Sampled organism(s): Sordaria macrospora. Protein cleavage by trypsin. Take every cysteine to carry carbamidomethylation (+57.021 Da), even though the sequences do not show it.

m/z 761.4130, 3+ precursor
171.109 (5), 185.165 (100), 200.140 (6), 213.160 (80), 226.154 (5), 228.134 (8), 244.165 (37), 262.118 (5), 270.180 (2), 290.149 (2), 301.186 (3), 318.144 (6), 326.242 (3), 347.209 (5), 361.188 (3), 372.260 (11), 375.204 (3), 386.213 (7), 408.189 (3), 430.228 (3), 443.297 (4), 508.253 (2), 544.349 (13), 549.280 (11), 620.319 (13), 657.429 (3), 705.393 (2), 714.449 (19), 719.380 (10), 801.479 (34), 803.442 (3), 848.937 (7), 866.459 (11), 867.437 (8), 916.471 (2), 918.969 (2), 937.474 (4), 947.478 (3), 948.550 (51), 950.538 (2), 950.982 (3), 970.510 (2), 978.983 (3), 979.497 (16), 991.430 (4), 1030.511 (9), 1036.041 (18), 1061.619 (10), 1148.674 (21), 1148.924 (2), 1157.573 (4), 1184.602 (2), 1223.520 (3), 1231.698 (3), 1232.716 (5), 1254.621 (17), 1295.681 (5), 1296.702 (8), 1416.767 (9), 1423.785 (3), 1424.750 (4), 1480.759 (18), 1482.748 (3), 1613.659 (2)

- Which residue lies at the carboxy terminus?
  Residue: lysine (K).

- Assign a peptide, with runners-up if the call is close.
  IVIGGFSQGGAM[Oxidation]SLFSGLTAKPK - confident, 99%

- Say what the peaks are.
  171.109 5 ?
185.165 100 a2
200.140 6 internal AK
213.160 80 b2
226.154 5 y2-H2O
228.134 8 internal IGG
244.165 37 y2
262.118 5 internal GGF
270.180 2 internal VIG
290.149 2 ?
301.186 3 internal TAK
318.144 6 ?
326.242 3 b3
347.209 5 ?
361.188 3 ?
372.260 11 y3
375.204 3 internal IGGF
386.213 7 ?
408.189 3 ?
430.228 3 ?
443.297 4 y4
508.253 2 ?
544.349 13 y5
549.280 11 ?
620.319 13 ?
657.429 3 y6
705.393 2 ?
714.449 19 y7
719.380 10 ?
801.479 34 y8
803.442 3 ?
848.937 7 ?
866.459 11 ?
867.437 8 ?
916.471 2 ?
918.969 2 ?
937.474 4 ?
947.478 3 ?
948.550 51 y9
950.538 2 ?
950.982 3 ?
970.510 2 b11-NH3
978.983 3 y20++
979.497 16 ?
991.430 4 ?
1030.511 9 ?
1036.041 18 ?
1061.619 10 y10
1148.674 21 y11
1148.924 2 ?
1157.573 4 ?
1184.602 2 ?
1223.520 3 ?
1231.698 3 y12-CH4SO
1232.716 5 ?
1254.621 17 ?
1295.681 5 y12
1296.702 8 ?
1416.767 9 ?
1423.785 3 ?
1424.750 4 ?
1480.759 18 y15
1482.748 3 ?
1613.659 2 ?
Probable second peptide in the scan: M[Oxidation]AKPYFIYPGYAFVAYPNR, charge 3, m/z 762.05; its peaks: y3 386.213, y4 549.280, y6 719.380, b7 867.437, b8 1030.511, y10 1157.573, y11 1254.621